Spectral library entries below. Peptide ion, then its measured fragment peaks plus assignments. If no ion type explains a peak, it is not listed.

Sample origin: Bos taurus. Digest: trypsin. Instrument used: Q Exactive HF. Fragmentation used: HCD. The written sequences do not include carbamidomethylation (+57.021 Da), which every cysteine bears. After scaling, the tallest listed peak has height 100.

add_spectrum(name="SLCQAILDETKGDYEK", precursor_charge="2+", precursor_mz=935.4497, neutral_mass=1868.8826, moz=np.array([129.103,133.043,136.076,147.113,173.128,201.124,258.145,289.097,360.134,361.154,439.218,473.216,489.209,542.236,543.226,560.248,611.266,655.323,673.333,739.360,822.405,835.391,840.409,951.443,969.447,1084.479,1197.564,1292.628,1310.647,1363.679,1381.682,1509.744,1669.781]), abundance=np.array([11,28,8,14,32,18,7,47,30,17,15,14,11,17,13,42,29,8,12,16,7,19,20,7,24,56,100,7,56,10,53,15,8]), annotation=["y(1)-H2O","imm(C(cam))","imm(Y)","y(1)","a(2)","b(2)","y(2)-H2O","internal CQ","internal CQA","b(3)","y(3)","internal LCQA","b(4)","b(5)-H2O","b(5)-NH3","b(5)","y(5)","b(6)-H2O","b(6)","y(6)","y(7)-H2O","y(14)++","y(7)","y(8)-H2O","y(8)","y(9)","y(10)","y(11)-H2O","y(11)","y(12)-H2O","y(12)","y(13)","y(14)"])
Est. probability: 0.99